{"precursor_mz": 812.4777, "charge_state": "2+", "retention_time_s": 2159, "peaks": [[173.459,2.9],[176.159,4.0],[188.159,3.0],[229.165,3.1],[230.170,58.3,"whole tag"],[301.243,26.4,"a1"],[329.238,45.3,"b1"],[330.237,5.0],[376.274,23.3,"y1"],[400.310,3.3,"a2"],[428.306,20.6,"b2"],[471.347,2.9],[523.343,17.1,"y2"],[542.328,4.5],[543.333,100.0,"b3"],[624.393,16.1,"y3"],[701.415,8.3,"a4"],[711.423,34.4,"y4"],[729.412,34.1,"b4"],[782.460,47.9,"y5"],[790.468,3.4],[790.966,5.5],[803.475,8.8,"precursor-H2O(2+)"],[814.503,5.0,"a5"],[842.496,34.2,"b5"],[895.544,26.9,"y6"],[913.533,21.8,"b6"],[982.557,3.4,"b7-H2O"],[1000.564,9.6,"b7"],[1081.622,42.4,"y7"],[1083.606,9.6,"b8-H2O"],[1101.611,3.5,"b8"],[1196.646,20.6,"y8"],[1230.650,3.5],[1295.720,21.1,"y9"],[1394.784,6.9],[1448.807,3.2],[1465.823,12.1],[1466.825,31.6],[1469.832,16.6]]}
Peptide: (+229.16)-VVDWLASTFK(+229.16)
Certainty: 99%
Alternative assignments: none close
Calculated mass: 1622.9438 Da
Error: -1.8 ppm
Matched intensity: 86%
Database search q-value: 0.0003
Residues whose order the peaks leave open: none

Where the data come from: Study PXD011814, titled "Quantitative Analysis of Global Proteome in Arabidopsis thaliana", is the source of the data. In terms of species, the sample is from Arabidopsis thaliana. Recorded for this sample: material: seedling. Digestion was done with trypsin. Instrument = Q Exactive; fragmentation = HCD.